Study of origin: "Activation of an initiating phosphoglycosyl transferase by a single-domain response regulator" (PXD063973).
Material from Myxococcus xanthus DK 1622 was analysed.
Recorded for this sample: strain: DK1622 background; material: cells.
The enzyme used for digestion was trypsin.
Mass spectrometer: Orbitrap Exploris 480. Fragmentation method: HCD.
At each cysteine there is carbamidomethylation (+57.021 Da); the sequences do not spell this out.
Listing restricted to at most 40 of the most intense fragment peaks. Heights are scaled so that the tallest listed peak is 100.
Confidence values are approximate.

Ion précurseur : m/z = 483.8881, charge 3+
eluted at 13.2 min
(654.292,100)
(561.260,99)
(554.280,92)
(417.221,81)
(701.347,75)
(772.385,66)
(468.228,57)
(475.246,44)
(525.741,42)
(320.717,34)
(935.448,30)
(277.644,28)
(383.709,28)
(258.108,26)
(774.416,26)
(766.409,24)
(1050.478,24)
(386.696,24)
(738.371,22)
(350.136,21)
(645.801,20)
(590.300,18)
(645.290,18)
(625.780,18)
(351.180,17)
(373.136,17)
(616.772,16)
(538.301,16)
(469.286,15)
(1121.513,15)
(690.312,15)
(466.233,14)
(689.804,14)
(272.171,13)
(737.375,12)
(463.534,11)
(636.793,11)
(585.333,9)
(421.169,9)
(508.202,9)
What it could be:
1. AAGEADYAFHGANR (prob. 99%)
Modifications: none
Monoisotopic mass: 1448.6433 Da
Explained intensity: 71%
Source protein: succinate dehydrogenase (sdhA, Q1D6J1)
Location: 402-415
Protein's organism: Myxococcus xanthus
Neutral mass: 1448.642 Da
Residues whose order the peaks leave open: G11-R14
Ions assigned:
258.11	internal AGE
277.64	y5++
350.14	internal ADY
351.18	y6++
373.14	internal GEAD
386.70	y7++
417.22	y4
421.17	internal ADYA
468.23	y8++
525.74	y9++
554.28	y5
561.26	y10++
616.77	y11-H2O++
625.78	y11++
645.29	y12-H2O++
654.29	y12++
701.35	y6
772.39	y7
935.45	y8
1050.48	y9
1121.51	y10